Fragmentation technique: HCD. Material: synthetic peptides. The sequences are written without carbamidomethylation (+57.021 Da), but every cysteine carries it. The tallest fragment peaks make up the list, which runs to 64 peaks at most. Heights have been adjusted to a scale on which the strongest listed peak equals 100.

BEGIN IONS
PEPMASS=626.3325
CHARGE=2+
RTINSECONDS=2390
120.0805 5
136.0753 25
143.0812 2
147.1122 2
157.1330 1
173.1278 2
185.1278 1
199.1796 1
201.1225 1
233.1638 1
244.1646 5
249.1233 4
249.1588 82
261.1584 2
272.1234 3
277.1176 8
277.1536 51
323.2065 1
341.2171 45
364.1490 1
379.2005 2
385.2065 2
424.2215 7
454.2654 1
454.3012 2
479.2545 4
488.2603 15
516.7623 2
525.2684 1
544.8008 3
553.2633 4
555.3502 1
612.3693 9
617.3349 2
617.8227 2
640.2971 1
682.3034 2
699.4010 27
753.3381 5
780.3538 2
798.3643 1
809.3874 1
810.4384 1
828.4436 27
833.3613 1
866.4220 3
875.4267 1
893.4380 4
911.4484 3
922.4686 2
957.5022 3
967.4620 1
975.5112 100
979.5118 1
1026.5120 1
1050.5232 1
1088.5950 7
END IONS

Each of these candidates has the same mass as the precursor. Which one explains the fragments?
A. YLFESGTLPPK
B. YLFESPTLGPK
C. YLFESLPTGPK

Option A: YLFESGTLPPK. Matching b and y ions: 18 for A, 13 for B and 13 for C.

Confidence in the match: high
Fragment assignments:
147.1122  y1
244.1646  y2
341.2171  y3
454.3012  y4
555.3502  y5
612.3693  y6
699.4010  y7
828.4436  y8
975.5112  y9
488.2603  y9^2+
1088.5950  y10
544.8008  y10^2+
277.1536  b2
424.2215  b3
553.2633  b4
640.2971  b5
798.3643  b7
911.4484  b8
323.2065  y3-18
810.4384  y8-18
957.5022  y9-18
479.2545  y9-18^2+
780.3538  b7-18
893.4380  b8-18
249.1588  a2
525.2684  a4
617.8227  prec-17^2+
233.1638  int LF-28
249.1233  int FE-28
261.1584  int LF
277.1176  int FE
364.1490  int FES
120.0805  Imm-F
136.0753  Imm-Y